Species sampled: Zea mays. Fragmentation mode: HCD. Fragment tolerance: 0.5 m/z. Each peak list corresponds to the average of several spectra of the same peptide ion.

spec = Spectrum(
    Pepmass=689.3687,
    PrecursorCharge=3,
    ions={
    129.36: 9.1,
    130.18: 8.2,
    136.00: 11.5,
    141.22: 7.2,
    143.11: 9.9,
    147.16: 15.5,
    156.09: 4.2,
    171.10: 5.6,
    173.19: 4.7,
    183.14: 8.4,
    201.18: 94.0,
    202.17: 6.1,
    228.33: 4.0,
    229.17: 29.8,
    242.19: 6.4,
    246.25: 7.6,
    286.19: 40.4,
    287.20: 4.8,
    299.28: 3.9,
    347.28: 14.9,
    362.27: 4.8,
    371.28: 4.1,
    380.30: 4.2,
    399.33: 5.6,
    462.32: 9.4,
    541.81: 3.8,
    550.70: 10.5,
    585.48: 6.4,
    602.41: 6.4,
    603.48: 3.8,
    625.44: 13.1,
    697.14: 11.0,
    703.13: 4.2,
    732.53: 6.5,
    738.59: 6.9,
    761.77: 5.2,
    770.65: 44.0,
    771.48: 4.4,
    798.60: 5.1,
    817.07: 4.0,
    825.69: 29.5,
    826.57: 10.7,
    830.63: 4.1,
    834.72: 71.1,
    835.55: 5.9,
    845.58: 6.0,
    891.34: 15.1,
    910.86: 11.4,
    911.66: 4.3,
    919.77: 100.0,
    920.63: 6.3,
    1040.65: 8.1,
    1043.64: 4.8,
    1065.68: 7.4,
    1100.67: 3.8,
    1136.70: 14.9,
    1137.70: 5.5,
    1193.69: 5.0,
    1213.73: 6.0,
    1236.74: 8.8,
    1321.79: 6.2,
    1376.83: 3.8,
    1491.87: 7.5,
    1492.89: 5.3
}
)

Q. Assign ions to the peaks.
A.
147.16,y1 +K
246.25,y2 +V
347.28,y3 +T
462.32,y4 +D
625.44,y5 +Y
738.59,y6 +L
1040.65,y9 +SQS
1236.74,y11 +PV
697.14,y12^2 +R
770.65,y13^2 +F
834.72,y14^2 +Q
891.34,y15^2 +L
919.77,y16^2 +G
229.17,b2 +DL
286.19,b3 +G
399.33,b4 +L
830.63,b7 +QFR
228.33,y2-H2O
201.18,a2
371.28,a4
825.69,y14-H2O^2 or y7
910.86,b16^2 or y16-H2O^2
136.00,imm. Y

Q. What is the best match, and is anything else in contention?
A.
1. DLGLQFRPVSQSLYDTVK: 99%

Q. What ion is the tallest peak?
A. m/z 919.77 corresponds to y16^2, i.e. the last 16 residues (GLQFRPVSQSLYDTVK), charge 2+.

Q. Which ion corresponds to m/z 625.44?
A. mz=625.44; ion=y5; description=the last 5 residues (YDTVK), charge 1+

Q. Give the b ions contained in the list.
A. b2, b3, b4 and b7.